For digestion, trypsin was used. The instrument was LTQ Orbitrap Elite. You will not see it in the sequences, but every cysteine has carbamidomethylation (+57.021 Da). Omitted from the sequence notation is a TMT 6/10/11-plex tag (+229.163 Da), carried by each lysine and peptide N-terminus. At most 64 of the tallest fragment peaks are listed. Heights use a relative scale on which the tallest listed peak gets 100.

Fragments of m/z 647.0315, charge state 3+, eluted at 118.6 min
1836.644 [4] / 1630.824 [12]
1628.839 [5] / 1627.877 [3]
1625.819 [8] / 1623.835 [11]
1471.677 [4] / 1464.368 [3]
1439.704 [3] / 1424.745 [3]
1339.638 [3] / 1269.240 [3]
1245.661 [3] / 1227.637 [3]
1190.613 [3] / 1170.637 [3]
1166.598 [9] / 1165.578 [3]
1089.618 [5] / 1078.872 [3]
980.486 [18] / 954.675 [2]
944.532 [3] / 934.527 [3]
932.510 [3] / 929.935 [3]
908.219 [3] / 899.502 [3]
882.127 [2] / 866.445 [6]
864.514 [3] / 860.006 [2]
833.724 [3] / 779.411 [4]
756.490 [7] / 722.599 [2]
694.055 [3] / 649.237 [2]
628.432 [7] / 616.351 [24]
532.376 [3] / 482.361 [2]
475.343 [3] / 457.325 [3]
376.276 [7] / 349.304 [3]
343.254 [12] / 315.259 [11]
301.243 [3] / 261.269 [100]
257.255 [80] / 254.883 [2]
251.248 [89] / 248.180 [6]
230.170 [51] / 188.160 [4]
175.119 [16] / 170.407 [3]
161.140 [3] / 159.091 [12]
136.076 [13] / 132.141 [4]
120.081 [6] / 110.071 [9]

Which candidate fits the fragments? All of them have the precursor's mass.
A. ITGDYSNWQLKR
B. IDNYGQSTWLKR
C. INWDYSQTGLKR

ITGDYSNWQLKR, listed as A. Count the b and y ions that match: 7 for A, 3 for B and 3 for C.

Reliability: secure
Peak annotations: Imm-Y at 136.076 | Imm-W at 159.091 | y1 at 175.119 | whole tag at 230.170 | a1 at 315.259 | b1 at 343.254 | y2 at 532.376 | b4 at 616.351 | y3-NH3 at 628.432 | y4-NH3 at 756.490 | b5 at 779.411 | b6 at 866.445 | b7 at 980.486